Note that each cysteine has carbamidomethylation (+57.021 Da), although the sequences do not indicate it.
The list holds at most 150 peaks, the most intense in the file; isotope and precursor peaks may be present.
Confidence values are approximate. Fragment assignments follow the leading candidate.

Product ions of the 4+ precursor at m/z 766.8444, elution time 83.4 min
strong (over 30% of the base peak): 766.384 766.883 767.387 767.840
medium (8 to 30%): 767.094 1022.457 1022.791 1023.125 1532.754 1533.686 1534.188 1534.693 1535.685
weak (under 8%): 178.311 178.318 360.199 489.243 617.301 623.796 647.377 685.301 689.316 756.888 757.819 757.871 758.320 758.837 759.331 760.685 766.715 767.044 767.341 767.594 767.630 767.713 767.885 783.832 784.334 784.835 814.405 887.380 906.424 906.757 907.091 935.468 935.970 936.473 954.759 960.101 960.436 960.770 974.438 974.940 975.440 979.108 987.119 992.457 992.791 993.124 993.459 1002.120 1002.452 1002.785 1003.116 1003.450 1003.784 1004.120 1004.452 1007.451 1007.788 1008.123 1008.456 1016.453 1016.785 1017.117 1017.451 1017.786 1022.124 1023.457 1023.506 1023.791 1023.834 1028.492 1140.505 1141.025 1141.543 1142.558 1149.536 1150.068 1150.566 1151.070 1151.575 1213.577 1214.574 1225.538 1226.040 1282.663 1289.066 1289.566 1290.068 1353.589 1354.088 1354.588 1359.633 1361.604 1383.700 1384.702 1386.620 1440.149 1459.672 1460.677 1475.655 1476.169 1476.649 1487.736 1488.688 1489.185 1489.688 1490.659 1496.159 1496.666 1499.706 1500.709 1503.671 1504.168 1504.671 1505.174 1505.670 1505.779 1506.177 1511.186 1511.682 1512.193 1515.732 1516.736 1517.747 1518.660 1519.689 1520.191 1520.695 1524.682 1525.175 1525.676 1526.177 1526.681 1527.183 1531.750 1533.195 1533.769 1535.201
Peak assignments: 1361.604 y22++, 960.101 y23+++ +R, 783.832 z13++, 1289.066 z21++, 1353.589 z22++ +E, 954.759 z23+++ +R, 685.301 b11++, 360.199 c3 +DAR, 489.243 c4 +E, 617.301 c5 +Q, 1028.492 c8 +WPQ, 1386.620 c11 +CPT, 1499.706 c12 +I, 814.405 c13++ +K, 935.468 c15++ +EI, 906.424 c23+++, 1022.124 prec+++, 784.334 z13++ isotope, 784.835 z13++ 2nd isotope, 906.757 c23+++ isotope, 907.091 c23+++ 2nd isotope, 935.970 c15++ isotope, 936.473 c15++ 2nd isotope, 960.436 y23+++ isotope, 960.770 y23+++ 2nd isotope, 1022.457 prec+++ isotope, 1022.791 prec+++ 2nd isotope, 1023.125 prec+++ 3rd isotope, 1289.566 z21++ isotope, 1290.068 z21++ 2nd isotope, 1354.088 z22++ isotope, 1354.588 z22++ 2nd isotope, 1500.709 c12 isotope
Likeliest peptide: DAREQWPQCPTIKEIRDQGSCGSCW
Chance of being right: 90%
Mods: only the fixed ones
Elemental formula: C127H194N40O43S3
Mass error: +3.2 ppm
Share of listed intensity explained: 13%
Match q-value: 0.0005
From protein: Cathepsin B (CTSB, P07858)
Position in protein: 85-109
Neutral mass: 3063.348 Da

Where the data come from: The sample was taken from Homo sapiens. The peptides result from digestion with chymotrypsin. Fragmentation technique: EThcD.